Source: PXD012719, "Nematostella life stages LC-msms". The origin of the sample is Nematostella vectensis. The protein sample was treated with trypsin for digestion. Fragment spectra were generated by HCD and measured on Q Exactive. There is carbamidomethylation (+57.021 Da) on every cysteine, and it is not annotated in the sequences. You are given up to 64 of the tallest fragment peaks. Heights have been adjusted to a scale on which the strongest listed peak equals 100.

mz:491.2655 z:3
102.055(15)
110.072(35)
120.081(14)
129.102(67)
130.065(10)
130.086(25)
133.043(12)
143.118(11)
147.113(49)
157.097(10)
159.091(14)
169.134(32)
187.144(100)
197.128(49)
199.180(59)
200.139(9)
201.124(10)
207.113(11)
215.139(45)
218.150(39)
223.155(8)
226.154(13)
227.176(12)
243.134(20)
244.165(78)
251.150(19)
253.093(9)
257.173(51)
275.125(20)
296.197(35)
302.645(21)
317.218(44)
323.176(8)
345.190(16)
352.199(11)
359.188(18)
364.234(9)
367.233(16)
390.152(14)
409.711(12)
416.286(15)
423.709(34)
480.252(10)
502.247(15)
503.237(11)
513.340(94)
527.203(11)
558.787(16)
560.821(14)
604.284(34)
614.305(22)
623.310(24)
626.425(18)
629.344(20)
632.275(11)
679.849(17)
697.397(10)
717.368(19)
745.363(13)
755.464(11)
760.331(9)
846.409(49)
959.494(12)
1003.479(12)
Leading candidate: LLEICDKEQVPK
Estimated probability: 0.99
Chemical formula: C64H110N16O21S
Theoretical neutral mass: 1470.7752 Da
Intensity explained: 29%
Bonds covered: 7 of 11
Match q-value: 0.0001
From protein: Replication factor C subunit 2 (NEMVEDRAFT_v1g209082, A7SA25)
Observed mass: 1470.775 Da
Residues whose order the peaks leave open: D6-V10
Fragment ions: 102.055 is E immonium, 129.102 is y1-H2O, 130.086 is y1-NH3, 133.043 is C(cam) immonium, 147.113 is y1, 199.180 is a2, 226.154 is y2-H2O, 227.176 is b2, 244.165 is y2, 502.247 is y8(2+), 558.787 is y9(2+), 614.305 is y10-H2O(2+), 623.310 is y10(2+), 629.344 is b5, 679.849 is y11(2+), 1003.479 is y8